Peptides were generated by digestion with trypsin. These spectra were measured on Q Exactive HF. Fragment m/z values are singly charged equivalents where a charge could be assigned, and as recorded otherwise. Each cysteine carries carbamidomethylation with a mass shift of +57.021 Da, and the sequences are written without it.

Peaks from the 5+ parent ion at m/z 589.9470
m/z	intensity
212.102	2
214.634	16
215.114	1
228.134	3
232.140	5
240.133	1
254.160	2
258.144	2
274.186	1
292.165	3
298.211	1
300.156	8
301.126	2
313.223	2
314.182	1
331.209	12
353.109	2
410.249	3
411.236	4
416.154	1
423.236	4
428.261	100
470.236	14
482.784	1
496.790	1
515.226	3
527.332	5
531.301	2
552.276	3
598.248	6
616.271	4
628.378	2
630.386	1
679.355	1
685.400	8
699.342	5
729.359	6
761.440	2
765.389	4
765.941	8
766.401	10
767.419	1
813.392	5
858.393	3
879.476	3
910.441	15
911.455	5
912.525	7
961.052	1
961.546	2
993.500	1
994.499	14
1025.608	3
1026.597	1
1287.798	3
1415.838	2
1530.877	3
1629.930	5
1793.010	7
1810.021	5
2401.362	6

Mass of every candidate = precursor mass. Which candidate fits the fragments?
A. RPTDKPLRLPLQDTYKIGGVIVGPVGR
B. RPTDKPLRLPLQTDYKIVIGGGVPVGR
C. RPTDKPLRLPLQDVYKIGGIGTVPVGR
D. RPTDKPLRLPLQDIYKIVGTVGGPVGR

C
Matched b and y ions: 11 for A, 12 for B, 19 for C and 11 for D.

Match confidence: confident
Peaks accounted for: 214.63 y4^2, 215.11 y2-NH3, 228.13 int IGG, 232.14 y2, 240.13 int GTV-H2O, 254.16 b2, 258.14 int GTV, 292.17 int YK, 314.18 y3-NH3, 331.21 y3, 410.25 y4-H2O, 411.24 y4-NH3, 428.26 y4, 470.24 b4, 482.78 b8^2, 527.33 y5, 628.38 y6, 685.40 y7, 765.94 b13^2, 912.53 y10, 961.05 b16^2, 961.55 b16^2 13C, 1025.61 y11, 1287.80 b11, 1415.84 b12, 1530.88 b13, 1629.93 b14, 1793.01 b15, 2401.36 b22-H2O